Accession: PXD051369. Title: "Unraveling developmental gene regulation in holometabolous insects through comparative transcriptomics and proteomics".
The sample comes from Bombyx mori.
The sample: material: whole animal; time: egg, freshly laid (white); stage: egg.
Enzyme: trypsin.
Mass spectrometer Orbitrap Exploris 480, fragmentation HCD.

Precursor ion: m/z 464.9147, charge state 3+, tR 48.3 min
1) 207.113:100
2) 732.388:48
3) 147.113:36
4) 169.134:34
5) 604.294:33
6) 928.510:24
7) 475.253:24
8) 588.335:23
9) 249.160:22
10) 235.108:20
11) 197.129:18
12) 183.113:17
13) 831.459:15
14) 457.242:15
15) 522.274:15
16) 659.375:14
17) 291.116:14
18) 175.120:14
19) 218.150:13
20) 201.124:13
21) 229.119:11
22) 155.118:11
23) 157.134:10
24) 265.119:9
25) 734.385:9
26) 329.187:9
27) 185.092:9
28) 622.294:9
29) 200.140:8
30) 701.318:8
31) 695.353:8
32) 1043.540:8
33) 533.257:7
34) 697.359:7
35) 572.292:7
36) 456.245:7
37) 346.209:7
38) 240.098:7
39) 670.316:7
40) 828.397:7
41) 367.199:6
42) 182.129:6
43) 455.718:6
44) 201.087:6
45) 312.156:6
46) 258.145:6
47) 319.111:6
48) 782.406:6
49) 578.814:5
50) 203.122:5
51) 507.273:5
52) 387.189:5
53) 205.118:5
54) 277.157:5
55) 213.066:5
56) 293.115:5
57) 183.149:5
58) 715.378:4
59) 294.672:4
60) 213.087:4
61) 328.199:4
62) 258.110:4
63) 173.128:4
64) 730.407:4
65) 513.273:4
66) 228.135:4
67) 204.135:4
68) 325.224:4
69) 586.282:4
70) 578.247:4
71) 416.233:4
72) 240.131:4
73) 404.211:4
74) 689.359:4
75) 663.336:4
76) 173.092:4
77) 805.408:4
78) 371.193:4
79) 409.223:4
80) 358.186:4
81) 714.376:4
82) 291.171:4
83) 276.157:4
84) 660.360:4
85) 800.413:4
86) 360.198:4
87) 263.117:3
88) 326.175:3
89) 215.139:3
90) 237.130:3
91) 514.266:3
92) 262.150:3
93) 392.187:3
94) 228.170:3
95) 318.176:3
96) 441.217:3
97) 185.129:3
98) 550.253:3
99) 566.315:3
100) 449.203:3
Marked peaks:
147.11: y1 +K
218.15: y2 +A
346.21: y3 +Q
475.25: y4 +E
588.34: y5 +I
294.67: y5^2
659.38: y6 +A
730.41: y7 +A
663.34: b5
805.41: b7 +AA
200.14: y2-H2O
201.12: y2-NH3
328.20: y3-H2O
329.19: y3-NH3
457.24: y4-H2O
Suggested sequence: IKEYEAAIEQAK - highly likely, 90%
Modifications: none
Molecular formula: C62H101N15O21
Monoisotopic mass: 1391.7296 Da
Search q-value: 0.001
Protein: AAA+ ATPase domain-containing protein (A0A8R2QVU5)
Location: 90-101
Protein's organism: Bombyx mori
Observed mass: 1391.722 Da
Residues whose order the peaks leave open: I1-E5
Likely interfering peptide: AYIDPVKAEQEK (3+), giving b2 235.11, y2 276.16, y4 533.26, y5 604.29, y6 732.39, y7 831.46, y8 928.51, y9 1043.54